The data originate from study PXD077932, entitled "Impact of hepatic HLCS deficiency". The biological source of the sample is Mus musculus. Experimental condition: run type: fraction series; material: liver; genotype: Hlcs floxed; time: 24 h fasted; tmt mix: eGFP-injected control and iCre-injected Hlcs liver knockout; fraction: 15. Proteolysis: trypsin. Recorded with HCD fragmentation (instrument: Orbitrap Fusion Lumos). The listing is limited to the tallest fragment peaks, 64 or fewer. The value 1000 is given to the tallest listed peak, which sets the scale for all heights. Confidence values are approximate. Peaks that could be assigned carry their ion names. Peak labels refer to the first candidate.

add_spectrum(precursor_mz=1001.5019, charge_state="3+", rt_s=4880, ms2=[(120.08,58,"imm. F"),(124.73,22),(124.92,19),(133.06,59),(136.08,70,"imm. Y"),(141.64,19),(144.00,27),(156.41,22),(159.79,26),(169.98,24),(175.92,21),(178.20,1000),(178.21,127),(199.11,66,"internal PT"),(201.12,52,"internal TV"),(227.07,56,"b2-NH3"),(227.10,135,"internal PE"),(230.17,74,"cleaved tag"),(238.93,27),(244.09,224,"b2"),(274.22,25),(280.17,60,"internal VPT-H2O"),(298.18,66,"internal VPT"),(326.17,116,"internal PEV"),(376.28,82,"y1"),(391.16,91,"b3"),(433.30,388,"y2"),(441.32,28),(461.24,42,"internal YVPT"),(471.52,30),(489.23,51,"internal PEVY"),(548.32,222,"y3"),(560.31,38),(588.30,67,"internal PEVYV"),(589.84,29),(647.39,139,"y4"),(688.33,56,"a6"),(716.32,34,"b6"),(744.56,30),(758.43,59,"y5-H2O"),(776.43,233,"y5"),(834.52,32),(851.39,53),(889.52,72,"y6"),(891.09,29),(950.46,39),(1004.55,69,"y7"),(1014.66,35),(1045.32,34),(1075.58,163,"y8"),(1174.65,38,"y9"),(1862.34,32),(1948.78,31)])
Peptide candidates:
* DQFPEVYVPTVFENYVADIEVDGK[+229.1629], probability 99%
Modified residues: a TMT 6/10/11-plex tag on K24 | Formula: C136[13C]4H205N28[15N]O44 | Theoretical neutral mass: 3001.4800 Da | Precursor error: +1.3 ppm | Bond coverage: 12 of 23 | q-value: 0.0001 | Observed mass: 3001.484 Da | Stretches of unproven order: D1-Q2, P4-V6, Y7-Y15